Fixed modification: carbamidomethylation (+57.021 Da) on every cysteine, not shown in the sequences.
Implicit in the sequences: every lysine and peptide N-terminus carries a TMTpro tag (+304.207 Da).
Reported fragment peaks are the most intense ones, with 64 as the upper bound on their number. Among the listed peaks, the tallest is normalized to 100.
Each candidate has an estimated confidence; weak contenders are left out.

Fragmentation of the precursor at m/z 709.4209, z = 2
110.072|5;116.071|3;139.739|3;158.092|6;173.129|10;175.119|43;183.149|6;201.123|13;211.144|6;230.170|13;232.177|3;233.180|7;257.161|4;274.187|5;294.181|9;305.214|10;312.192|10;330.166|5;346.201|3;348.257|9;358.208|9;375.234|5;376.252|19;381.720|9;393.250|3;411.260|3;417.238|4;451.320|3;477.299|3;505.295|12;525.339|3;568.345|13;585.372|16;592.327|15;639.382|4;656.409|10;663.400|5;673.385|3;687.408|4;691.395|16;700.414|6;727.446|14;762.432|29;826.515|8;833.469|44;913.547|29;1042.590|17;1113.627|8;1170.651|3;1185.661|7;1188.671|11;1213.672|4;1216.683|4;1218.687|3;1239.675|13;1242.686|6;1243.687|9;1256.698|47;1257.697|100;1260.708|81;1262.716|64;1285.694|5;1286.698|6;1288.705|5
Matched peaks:
mz,ion
175.119,y1+
274.187,y2+
375.234,y3+
585.372,y5+
656.409,y6+
727.446,y7+
826.515,y8+
913.547,y9+
1042.590,y10+
376.252,b1+
505.295,b2+
592.327,b3+
691.395,b4+
762.432,b5+
833.469,b6+
158.092,y1-NH3+
257.161,y2-NH3+
358.208,y3-NH3+
568.345,y5-NH3+
639.382,y6-NH3+
673.385,b4-H2O+
348.257,a1+
477.299,a2+
663.400,a4+
700.414,p-H2O++
294.181,int. PIT-H2O
312.192,int. PIT
411.260,int. PITV
305.214,whole tag
First choice: AESVAAPITVR
Estimated probability: 99%
Formula: C56[13C]7H109N15[15N]2O19
Theoretical neutral mass: 1416.8261 Da
Precursor mass error: +0.8 ppm
Intensity explained: 44%
Backbone bonds with an ion: 9 of 10
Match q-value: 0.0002
Protein: Ubiquitin carboxyl-terminal hydrolase 47 (USP47, Q96K76)
Protein positions: 725-735
Residues whose order the peaks leave open: P7-I8

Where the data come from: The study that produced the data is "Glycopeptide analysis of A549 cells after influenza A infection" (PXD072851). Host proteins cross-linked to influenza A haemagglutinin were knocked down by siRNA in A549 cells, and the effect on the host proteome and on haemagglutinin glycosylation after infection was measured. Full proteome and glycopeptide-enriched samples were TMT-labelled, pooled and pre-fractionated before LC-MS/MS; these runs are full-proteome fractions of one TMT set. Protease used: trypsin. Fragmentation type: HCD.